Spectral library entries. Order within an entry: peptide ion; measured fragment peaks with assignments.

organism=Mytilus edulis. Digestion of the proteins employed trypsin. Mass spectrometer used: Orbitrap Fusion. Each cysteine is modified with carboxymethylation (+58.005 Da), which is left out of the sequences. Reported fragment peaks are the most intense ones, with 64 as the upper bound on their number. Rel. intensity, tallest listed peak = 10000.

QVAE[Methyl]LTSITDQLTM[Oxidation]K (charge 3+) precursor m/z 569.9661
mz: 147.113, I: 1133, id: y_1
mz: 173.129, I: 2026, id: int(SI-CO)
mz: 173.471, I: 1009
mz: 173.482, I: 9780
mz: 183.113, I: 1997, id: int(SI-H2O)
mz: 187.107, I: 931, id: int(AE[Methyl]-CO)
mz: 187.145, I: 823, id: int(LT-CO)
mz: 200.140, I: 2925, id: a_2
mz: 201.125, I: 848, id: int(SI)
mz: 215.103, I: 2343, id: int(AE[Methyl])
mz: 215.139, I: 1895, id: int(LT)
mz: 217.082, I: 1252, id: int(TD)
mz: 228.136, I: 938, id: b_2
mz: 244.094, I: 1659, id: int(DQ)
mz: 249.093, I: 973, id: int(TM[Oxidation])
mz: 281.133, I: 952
mz: 283.153, I: 6616
mz: 294.150, I: 2563, id: y_2
mz: 299.172, I: 1038, id: b_3
mz: 309.132, I: 7500
mz: 309.169, I: 2279
mz: 326.173, I: 888
mz: 328.189, I: 941, id: int(AE[Methyl]L)
mz: 331.200, I: 2148, id: y_3-CH4SO
mz: 339.180, I: 1984
mz: 345.138, I: 854
mz: 354.190, I: 1606
mz: 368.190, I: 1031
mz: 395.197, I: 5757, id: y_3
mz: 396.210, I: 781
mz: 397.209, I: 1487
mz: 419.522, I: 851
mz: 424.222, I: 2389, id: b_4-H2O
mz: 425.209, I: 2468, id: b_4-NH3
mz: 442.233, I: 2610, id: b_4
mz: 444.284, I: 2372, id: y_4-CH4SO
mz: 458.231, I: 916
mz: 483.564, I: 894
mz: 508.283, I: 2137, id: y_4
mz: 510.293, I: 1154
mz: 537.304, I: 1646, id: b_5-H2O
mz: 538.298, I: 1008
mz: 555.317, I: 5059, id: b_5
mz: 572.340, I: 1700, id: y_5-CH4SO
mz: 619.314, I: 1516, id: y_5-NH3
mz: 620.332, I: 1188
mz: 636.341, I: 3601, id: y_5
mz: 637.355, I: 1023
mz: 638.350, I: 2134, id: b_6-H2O
mz: 639.345, I: 858
mz: 687.374, I: 3567, id: y_6-CH4SO
mz: 689.365, I: 849
mz: 707.376, I: 3831
mz: 725.387, I: 3616, id: b_7-H2O
mz: 743.395, I: 1147, id: b_7
mz: 751.369, I: 5156, id: y_6
mz: 788.418, I: 8862, id: y_7-CH4SO
mz: 827.461, I: 872
mz: 834.402, I: 1166, id: y_7-H2O
mz: 852.414, I: 10000, id: y_7
mz: 854.434, I: 1119
mz: 965.492, I: 1650, id: y_8
mz: 988.530, I: 1288, id: y_9-CH4SO
mz: 1052.525, I: 1283, id: y_9
Confidence in the match: 90%